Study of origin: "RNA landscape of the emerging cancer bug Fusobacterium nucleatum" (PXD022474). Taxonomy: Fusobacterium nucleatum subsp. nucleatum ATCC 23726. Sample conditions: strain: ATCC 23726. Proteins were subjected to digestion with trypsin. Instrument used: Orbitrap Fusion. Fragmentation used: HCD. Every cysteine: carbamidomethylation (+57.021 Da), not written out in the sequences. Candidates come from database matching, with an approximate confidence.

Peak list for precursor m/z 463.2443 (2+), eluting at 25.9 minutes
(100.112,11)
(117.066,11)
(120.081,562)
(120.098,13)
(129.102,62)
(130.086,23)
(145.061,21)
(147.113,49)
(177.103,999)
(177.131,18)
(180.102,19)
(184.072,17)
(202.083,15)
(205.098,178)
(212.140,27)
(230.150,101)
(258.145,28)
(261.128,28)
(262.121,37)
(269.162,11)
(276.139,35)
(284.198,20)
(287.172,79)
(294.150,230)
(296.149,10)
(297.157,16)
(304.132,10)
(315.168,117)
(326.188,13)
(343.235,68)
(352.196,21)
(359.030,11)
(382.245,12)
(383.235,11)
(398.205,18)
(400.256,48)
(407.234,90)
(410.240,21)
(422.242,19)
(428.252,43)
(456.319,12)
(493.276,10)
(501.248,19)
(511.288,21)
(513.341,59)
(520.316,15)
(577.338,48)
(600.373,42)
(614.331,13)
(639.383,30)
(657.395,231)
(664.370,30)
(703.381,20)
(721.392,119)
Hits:
- GFGSGLIM[Oxidation]K - confident
Modifications: oxidation on M8
Formula: C41H68N10O12S
Monoisotopic mass: 924.4739 Da
Cleavages seen: 7 of 8
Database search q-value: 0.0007
Organism: Fusobacterium nucleatum
Observed mass: 924.474 Da
Residues whose order the peaks leave open: G1-F2
What each peak is: 117.066: internal-GS-CO | 120.081: imm(F) | 129.102: y(1)-H2O | 130.086: y(1)-NH3 | 145.061: internal-GS | 147.113: y(1) | 177.103: a(2) | 184.072: internal-GSG-H2O | 202.083: internal-GSG | 205.098: b(2) | 230.150: y(2)-CH4SO | 258.145: internal-SGL | 261.128: internal-IM[Oxidation] | 262.121: b(3) | 276.139: y(2)-H2O | 284.198: internal-GLI | 294.150: y(2) | 315.168: internal-GSGL | 343.235: y(3)-CH4SO | 352.196: y(7)-H2O++ | 407.234: y(3) | 456.319: y(4)-CH4SO | 501.248: b(6)-H2O | 513.341: y(5)-CH4SO | 520.316: y(4) | 577.338: y(5) | 600.373: y(6)-CH4SO | 614.331: b(7)-H2O | 657.395: y(7)-CH4SO | 664.370: y(6) | 703.381: y(7)-H2O | 721.392: y(7)